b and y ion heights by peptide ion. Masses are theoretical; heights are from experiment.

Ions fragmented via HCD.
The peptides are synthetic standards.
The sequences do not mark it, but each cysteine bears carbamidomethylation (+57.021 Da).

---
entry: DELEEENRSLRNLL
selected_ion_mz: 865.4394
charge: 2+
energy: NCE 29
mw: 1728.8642
mzs: [132.102, 245.077, 245.186, 358.161, 487.203, 493.299, 515.330, 557.820, 622.341, 628.414, 686.329, 715.446, 743.405, 799.892, 807.926, 1015.433, 1215.549, 1243.675, 1372.718]
intensities: [4, 24, 3, 9, 2, 33, 3, 14, 25, 3, 16, 10, 42, 12, 100, 4, 2, 8, 2]
label: ["y1", "b2", "y2", "b3", "b4", "y8^2", "y4", "y9^2", "y10^2", "y5", "b11^2", "y6", "y12^2", "b13^2", "y13^2", "b8", "b10", "y10", "y11"]

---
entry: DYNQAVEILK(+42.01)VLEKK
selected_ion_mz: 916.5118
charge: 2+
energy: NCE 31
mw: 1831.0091
mzs: [147.113, 275.208, 279.098, 393.140, 404.250, 517.334, 521.199, 592.236, 616.403, 656.416, 691.305, 720.445, 777.467, 786.508, 820.347, 858.998, 899.592, 933.431, 1012.677, 1046.515, 1141.719, 1240.787, 1311.825, 1439.883, 1553.926]
intensities: [9, 24, 36, 30, 16, 41, 36, 58, 32, 2, 14, 7, 13, 37, 10, 2, 47, 7, 37, 4, 100, 73, 64, 9, 2]
label: ["y1", "y2", "b2", "b3", "y3", "y4", "b4", "b5", "y5", "y11^2", "b6", "y12^2", "y13^2", "y6", "b7", "y14^2", "y7", "b8", "y8", "b9", "y9", "y10", "y11", "y12", "y13"]

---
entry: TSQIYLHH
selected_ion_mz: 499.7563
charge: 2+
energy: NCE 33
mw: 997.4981
mzs: [156.077, 189.087, 285.145, 293.136, 317.146, 406.220, 430.230, 449.233, 569.283, 682.367, 810.426, 897.458]
intensities: [100, 15, 3, 30, 11, 15, 3, 6, 42, 33, 11, 5]
label: ["y1", "b2", "y4^2", "y2", "b3", "y3", "b4", "y7^2", "y4", "y5", "y6", "y7"]

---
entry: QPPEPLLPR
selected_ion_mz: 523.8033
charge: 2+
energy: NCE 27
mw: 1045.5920
mzs: [175.119, 226.119, 272.172, 298.200, 385.256, 411.248, 459.774, 498.340, 595.393, 724.435, 821.488]
intensities: [3, 2, 33, 22, 12, 42, 8, 2, 100, 7, 90]
label: ["y1", "b2", "y2", "y5^2", "y3", "y7^2", "y8^2", "y4", "y5", "y6", "y7"]

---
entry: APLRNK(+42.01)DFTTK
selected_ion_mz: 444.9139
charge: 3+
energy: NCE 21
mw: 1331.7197
mzs: [147.113, 169.097, 248.160, 361.719, 419.233, 496.277, 526.280, 582.822, 611.304, 631.349]
intensities: [3, 8, 3, 5, 5, 8, 12, 93, 8, 100]
label: ["y1", "b2", "y2", "b6^2", "b7^2", "y4", "y8^2", "y9^2", "y5", "y10^2"]

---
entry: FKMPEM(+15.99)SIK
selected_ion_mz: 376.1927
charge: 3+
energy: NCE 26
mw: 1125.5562
mzs: [147.113, 204.109, 247.636, 260.197, 276.171, 312.157, 317.157, 347.229, 360.683, 390.675, 407.211, 426.204, 490.251, 494.264, 504.264, 623.307, 633.307, 720.360, 851.400, 867.374]
intensities: [65, 5, 4, 17, 49, 2, 13, 45, 47, 4, 51, 10, 67, 52, 9, 18, 14, 100, 17, 3]
label: ["y1", "b3^2", "y4^2", "y2", "b2", "y5^2", "b5^2", "y3", "y6^2", "b6^2", "b3", "y7^2", "y8^2", "y4", "b4", "y5", "b5", "y6", "y7", "b7"]